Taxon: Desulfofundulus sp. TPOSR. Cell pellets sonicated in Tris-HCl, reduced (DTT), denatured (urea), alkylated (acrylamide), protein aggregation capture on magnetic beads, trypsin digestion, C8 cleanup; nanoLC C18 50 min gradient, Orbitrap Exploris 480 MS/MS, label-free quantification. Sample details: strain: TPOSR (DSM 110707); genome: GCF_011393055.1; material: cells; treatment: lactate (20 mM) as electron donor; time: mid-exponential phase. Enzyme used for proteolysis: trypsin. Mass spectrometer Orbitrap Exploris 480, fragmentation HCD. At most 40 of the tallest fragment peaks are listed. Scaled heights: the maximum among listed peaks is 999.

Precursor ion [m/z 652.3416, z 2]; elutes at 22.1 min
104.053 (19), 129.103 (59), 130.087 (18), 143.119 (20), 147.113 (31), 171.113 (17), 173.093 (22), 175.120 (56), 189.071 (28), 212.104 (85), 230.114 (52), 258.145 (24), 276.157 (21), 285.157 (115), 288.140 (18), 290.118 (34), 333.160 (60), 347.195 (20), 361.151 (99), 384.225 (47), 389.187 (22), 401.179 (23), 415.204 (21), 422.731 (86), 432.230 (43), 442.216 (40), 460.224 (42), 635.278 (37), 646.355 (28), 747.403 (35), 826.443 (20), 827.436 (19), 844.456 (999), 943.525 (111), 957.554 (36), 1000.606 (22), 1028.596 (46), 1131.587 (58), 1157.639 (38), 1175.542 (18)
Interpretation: ATGMVPTTAIGER, near certain, 99%
Mods: none
Monoisotopic mass: 1302.6602 Da
Precursor error: +6.5 ppm
Share of listed intensity explained: 72%
Cleavages seen: 7 of 12
Termini: one end was not made by the enzyme
Stretches of unproven order: A1-T2, T8-E12
Interpreted peaks:
y1 +R 175.120
y6 646.355
y7 +T 747.403
y8 +P 844.456
y8(2+) 422.731
y9 +V 943.525
y11 +GM 1131.587
b2 +AT 173.093
b3 +G 230.114
b5 +MV 460.224
y8-18 826.443
y8-17 827.436
b3-18 212.104
b5-18 442.216
a5 432.230
int(IG-28) 143.119
int(IG) 171.113
int(GM) 189.071
int(GMV) 288.140
int(TGM) 290.118
int(TGMV) 389.187
imm M 104.053